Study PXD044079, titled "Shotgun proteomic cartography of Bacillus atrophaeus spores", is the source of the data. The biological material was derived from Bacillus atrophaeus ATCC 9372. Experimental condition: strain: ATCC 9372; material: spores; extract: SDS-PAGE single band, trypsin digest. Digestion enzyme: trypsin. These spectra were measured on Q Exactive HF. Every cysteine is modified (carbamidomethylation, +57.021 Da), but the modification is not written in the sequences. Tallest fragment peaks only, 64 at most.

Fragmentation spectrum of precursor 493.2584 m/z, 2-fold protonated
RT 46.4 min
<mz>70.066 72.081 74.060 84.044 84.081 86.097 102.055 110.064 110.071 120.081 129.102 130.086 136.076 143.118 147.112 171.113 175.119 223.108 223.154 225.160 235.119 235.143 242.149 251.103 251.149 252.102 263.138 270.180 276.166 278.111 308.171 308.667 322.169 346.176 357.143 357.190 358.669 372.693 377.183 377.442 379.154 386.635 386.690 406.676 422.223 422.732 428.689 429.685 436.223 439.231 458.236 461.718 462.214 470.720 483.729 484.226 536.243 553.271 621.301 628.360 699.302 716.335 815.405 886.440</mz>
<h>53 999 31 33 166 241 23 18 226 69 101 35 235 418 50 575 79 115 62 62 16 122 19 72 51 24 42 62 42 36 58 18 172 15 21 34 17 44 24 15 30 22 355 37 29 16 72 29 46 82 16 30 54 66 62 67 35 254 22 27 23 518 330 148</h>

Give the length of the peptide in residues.
A total of 8 residues.

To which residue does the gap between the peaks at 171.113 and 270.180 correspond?
The gap comes to 99.067. The residue that fits is valine (V), residue mass 99.068.

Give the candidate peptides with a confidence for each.
VAVYNYTR - 0.99

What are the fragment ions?
V immonium = 72.081 | T immonium = 74.060 | Y immonium = 136.076 | a2 = 143.118 | b2 = 171.113 | y1 = 175.119 | int. VY-CO = 235.143 | int. VY = 263.138 | b3 = 270.180 | y2 = 276.166 | int. YN = 278.111 | y5²⁺ = 358.669 | int. VYN = 377.183 | y3 = 439.231 | y4-NH3 = 536.243 | y4 = 553.271 | y5-NH3 = 699.302 | y5 = 716.335 | y6 = 815.405 | y7 = 886.440

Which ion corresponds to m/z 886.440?
The ion at m/z 886.440 is y7, corresponding to the last 7 residues (AVYNYTR), charge 1+.

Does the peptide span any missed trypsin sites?
No missed cleavages.